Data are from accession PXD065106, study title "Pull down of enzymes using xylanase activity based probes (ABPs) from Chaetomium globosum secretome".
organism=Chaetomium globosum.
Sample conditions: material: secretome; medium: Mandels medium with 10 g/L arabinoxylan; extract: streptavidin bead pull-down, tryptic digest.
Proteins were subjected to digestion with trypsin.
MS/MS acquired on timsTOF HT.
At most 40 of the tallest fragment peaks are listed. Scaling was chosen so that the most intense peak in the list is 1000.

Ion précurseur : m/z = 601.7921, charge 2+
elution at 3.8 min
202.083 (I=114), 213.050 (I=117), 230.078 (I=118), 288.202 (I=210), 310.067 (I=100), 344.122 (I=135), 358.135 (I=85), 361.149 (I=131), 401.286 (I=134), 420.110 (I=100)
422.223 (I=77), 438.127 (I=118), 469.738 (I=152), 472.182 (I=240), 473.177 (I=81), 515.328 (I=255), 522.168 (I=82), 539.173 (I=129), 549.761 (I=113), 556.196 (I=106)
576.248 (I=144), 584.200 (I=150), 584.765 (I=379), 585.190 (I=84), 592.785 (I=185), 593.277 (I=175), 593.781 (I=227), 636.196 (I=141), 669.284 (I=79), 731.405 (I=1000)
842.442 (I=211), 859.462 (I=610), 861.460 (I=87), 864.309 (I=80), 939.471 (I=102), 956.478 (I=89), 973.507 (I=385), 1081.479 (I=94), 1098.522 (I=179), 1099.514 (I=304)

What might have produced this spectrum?
1. NDNQESNIIR 99%

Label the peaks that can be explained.
a2	202.08
b2-NH3	213.05
b2	230.08
y2	288.20
b3	344.12
internal DNQ	358.14
y3	401.29
b4	472.18
y4	515.33
b5-NH3	584.20
parent-H2O^2+	592.79
parent-NH3^2+	593.28
parent-NH3^2+ isotope	593.78
y6	731.41
y7-NH3	842.44
y7	859.46
y8-NH3	956.48
y8	973.51

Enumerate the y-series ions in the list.
y2, y3, y4, y6, y7 and y8.

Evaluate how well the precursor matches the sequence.
The calculated m/z comes out at 601.7916, for an error of +0.8 ppm.